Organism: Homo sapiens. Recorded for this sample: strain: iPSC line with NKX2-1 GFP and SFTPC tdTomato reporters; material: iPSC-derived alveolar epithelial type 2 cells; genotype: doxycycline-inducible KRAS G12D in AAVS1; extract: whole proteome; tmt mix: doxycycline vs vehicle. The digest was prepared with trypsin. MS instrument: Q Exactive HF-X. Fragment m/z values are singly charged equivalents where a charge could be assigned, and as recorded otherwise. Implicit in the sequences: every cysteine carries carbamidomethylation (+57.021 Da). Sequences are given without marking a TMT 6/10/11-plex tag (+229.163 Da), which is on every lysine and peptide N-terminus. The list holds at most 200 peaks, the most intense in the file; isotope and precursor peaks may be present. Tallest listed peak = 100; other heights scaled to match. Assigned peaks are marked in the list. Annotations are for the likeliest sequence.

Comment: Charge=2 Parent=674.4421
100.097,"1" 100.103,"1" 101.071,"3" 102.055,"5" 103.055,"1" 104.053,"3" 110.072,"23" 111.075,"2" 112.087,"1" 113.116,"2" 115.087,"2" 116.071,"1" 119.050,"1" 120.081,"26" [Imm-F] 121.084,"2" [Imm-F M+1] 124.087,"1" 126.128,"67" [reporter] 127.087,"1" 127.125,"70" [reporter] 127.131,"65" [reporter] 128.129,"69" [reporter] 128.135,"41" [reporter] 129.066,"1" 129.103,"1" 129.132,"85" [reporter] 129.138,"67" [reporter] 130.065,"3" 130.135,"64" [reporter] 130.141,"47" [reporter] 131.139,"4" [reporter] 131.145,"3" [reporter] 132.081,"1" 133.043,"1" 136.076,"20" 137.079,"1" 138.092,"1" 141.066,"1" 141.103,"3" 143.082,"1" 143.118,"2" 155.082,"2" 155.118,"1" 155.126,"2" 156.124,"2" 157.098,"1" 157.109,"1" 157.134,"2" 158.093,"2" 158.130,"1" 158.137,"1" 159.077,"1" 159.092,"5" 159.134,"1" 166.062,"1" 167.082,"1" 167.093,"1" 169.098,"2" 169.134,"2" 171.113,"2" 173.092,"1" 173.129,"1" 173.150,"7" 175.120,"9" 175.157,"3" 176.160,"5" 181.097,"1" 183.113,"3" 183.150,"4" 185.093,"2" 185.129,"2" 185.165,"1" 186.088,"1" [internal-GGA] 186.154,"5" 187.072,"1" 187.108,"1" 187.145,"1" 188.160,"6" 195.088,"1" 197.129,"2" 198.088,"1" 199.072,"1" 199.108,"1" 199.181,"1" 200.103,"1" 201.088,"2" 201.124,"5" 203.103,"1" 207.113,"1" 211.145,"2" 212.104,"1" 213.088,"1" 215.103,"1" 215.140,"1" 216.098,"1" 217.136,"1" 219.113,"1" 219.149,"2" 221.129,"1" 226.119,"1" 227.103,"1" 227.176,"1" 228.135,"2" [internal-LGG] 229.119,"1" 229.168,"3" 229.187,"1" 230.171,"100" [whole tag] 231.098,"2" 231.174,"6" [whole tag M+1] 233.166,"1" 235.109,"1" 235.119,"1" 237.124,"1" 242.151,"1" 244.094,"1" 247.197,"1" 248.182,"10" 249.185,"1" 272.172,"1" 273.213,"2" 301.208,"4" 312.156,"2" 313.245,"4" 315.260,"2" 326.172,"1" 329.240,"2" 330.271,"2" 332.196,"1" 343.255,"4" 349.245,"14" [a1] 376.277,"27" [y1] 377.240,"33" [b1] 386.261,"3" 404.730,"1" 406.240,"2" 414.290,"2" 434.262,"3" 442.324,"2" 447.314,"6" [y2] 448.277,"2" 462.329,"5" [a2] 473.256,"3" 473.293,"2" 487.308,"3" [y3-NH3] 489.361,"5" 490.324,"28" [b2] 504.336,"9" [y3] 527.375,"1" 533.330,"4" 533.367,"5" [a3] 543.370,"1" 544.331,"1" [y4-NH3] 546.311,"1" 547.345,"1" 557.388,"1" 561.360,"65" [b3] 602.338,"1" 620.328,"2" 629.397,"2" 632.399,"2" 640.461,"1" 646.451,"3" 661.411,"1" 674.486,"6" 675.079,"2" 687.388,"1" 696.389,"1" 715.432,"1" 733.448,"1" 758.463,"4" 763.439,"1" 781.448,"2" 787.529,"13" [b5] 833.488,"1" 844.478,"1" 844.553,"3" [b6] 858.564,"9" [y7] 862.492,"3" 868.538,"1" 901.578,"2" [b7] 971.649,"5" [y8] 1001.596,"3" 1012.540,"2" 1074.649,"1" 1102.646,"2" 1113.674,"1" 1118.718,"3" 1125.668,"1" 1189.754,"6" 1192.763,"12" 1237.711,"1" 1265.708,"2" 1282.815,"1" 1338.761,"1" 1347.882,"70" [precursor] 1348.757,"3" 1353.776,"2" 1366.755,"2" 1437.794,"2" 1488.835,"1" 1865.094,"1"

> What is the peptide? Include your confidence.
#1 FLAILGGAK: confident, 99%

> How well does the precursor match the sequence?
The error is +0.4 ppm, given a calculated m/z of 674.4419.

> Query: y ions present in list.
y1, y2, y3, y7 and y8.